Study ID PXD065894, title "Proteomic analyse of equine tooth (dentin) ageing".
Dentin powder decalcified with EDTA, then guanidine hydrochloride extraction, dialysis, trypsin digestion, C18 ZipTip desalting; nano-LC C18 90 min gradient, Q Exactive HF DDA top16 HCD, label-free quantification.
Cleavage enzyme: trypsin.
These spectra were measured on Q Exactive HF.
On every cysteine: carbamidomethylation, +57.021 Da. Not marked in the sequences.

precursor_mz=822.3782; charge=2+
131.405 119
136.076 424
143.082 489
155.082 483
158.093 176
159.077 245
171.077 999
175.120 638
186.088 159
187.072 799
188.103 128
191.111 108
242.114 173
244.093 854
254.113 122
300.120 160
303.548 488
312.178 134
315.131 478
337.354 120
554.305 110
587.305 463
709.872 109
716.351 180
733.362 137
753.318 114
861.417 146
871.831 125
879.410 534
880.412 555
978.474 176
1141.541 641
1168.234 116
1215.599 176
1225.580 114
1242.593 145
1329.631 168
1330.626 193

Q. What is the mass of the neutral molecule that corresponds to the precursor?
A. The m/z less the proton mass (1.00728), all multiplied by 2, is 1642.742 Da.

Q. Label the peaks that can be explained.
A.
175.120,y1 +R
312.178,y2 +H
587.305,y4 +FQ
716.351,y5 +E
879.410,y6 +Y
978.474,y7 +V
1141.541,y8 +Y
1242.593,y9 +T
1329.631,y10 +S
187.072,b2 +DA
244.093,b3 +G
315.131,b4 +A
158.093,y1-17
1225.580,y9-17
159.077,a2
136.076,Y immonium
880.412,y6 isotope
1330.626,y10 isotope

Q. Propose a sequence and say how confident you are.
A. DAGASTYVYEFQHR
Reliability: very high, 99%

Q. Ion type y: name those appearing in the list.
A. y1, y2, y4, y5, y6, y7, y8, y9 and y10.